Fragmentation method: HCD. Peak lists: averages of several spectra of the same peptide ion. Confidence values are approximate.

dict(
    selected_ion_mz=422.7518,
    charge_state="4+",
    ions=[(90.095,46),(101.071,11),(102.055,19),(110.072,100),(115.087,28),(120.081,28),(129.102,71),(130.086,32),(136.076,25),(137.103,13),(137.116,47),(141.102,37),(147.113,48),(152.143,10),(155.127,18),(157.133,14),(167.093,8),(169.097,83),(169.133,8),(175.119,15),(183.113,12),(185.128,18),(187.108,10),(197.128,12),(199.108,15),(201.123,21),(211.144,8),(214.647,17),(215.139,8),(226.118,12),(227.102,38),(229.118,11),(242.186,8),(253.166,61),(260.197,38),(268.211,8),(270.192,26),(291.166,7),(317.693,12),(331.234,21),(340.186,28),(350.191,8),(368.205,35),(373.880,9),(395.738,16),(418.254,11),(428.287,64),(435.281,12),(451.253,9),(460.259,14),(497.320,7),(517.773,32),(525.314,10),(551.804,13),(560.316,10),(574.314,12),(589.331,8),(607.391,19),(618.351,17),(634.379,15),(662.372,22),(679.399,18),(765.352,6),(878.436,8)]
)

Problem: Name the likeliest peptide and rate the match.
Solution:
1. LRPGTHKEDILPALK | 99%

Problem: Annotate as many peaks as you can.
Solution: 147.11 y1, 260.20 y2, 331.23 y3, 428.29 y4, 214.65 y4^2, 270.19 b2, 525.31 b5, 662.37 b6, 395.74 b7^2, 460.26 b8^2, 517.77 b9^2, 574.31 b10^2, 129.10 y1-H2O, 130.09 y1-NH3, 242.19 y2-H2O, 253.17 b2-NH3, 175.12 b3-H2O^2, 451.25 b8-H2O^2, 497.32 a5, 634.38 a6, 102.06 Imm-E, 110.07 Imm-H